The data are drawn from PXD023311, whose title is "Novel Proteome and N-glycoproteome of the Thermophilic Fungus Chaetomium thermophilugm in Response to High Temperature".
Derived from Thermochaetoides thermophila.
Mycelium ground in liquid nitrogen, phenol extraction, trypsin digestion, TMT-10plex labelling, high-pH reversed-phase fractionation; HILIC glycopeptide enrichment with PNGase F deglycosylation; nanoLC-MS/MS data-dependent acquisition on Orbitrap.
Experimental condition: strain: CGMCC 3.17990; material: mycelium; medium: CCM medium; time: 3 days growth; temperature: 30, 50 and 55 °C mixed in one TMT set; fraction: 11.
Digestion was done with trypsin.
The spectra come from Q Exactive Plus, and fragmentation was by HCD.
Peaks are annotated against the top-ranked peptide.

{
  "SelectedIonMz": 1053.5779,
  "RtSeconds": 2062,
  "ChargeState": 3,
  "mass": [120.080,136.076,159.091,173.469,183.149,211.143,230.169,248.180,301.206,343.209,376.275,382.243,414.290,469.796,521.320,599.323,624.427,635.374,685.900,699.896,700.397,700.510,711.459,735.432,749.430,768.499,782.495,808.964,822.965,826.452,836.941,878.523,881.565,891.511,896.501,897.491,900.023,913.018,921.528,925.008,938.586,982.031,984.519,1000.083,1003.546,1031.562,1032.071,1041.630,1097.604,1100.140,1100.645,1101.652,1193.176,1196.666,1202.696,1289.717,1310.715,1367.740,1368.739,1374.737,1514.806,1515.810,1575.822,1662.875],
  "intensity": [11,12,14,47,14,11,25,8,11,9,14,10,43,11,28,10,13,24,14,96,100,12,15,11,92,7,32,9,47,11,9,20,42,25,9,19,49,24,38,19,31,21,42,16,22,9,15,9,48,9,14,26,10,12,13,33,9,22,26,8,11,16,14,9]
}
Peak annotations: 343.209 y(3) | 599.323 y(6) | 826.452 y(8) | 897.491 y(9) | 984.519 y(10) | 1097.604 y(11) | 1196.666 y(12) | 1310.715 y(13) | 1367.740 y(14) | 1514.806 y(15) | 700.510 b(2) | 1041.630 b(5) | 521.320 b(5)^2+ | 635.374 b(7)^2+ | 699.896 b(8)^2+ | 749.430 b(9)^2+ | 822.965 b(10)^2+ | 896.501 b(11)^2+ | 925.008 b(12)^2+ | 982.031 b(13)^2+ | 1031.562 b(14)^2+ | 120.080 Imm-F | 230.169 cleaved tag | 700.397 b(8)^2+ M+1 | 1032.071 b(14)^2+ M+1 | 1368.739 y(14) M+1 | 1515.810 y(15) M+1
ID: (tmt)-IK(tmt)PEDVEEVFFGNVLSANLGQAPAR
Posterior probability: 99%
Formula: C137[13C]8H230N34[15N]2O42
Calculated mass: 3157.7177 Da
Intensity explained: 52%
Cleavages seen: 15 of 24
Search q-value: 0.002
Source protein: acetyl-CoA C-acetyltransferase (CTHT_0054890, G0SBV1)
Specificity: one end was not made by the enzyme
Order taken from the database: I1-K2, P3-D5, V6-E7, N18-L19, G20-A22, P23-R25